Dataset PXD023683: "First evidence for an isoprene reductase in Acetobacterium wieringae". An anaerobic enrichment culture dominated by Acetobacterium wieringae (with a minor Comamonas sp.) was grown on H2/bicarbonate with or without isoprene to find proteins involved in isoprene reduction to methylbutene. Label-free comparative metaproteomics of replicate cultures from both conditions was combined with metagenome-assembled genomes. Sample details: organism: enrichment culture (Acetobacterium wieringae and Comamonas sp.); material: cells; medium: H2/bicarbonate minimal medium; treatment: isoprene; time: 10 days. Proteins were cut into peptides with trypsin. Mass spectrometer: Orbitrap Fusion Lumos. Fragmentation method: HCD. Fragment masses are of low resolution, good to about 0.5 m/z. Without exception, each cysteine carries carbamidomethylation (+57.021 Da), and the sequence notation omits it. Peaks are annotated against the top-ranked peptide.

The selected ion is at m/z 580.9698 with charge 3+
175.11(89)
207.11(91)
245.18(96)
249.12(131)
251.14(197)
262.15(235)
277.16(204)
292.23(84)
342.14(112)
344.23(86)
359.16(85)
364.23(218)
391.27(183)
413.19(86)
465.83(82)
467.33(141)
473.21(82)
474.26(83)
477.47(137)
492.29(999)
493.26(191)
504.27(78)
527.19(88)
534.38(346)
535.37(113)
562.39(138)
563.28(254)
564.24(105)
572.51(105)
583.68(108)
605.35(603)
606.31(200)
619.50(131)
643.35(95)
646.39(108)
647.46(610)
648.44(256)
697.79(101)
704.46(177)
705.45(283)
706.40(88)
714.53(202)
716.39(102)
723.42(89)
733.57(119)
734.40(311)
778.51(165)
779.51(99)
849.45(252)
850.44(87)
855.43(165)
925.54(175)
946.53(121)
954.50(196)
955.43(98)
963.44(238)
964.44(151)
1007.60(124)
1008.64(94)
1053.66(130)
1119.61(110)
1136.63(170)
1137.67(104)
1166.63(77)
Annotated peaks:
y1 +R 175.11
y2 +S 262.15
y3 +E 391.27
y4 +T 492.29
y5 +I 605.35
y6 +E 734.40
y7 +D 849.45
y8 +N 963.44
b2 +LH 251.14
b3 +I 364.23
b4 +L 477.47
b5 +G 534.38
b6 +I 647.46
b7 +M 778.51
b9 +ND 1007.60
b9++ 504.27
b10 +E 1136.63
y2-NH3 245.18
y4-H2O 474.26
y6-H2O 716.39
a6 619.50
y4 isotope 493.26
b5 isotope 535.37
y5 isotope 606.31
b6 isotope 648.44
b7 isotope 779.51
y7 isotope 850.44
y8 isotope 964.44
b9 isotope 1008.64
b10 isotope 1137.67
Call: LHILGIMNDEITESR (0.99)
Modified residues: none
Formula: C74H125N21O25S
Precursor mass error: -0.0 ppm
Bonds covered: 13 of 14
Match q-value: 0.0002
Order not shown by the fragments: L1-H2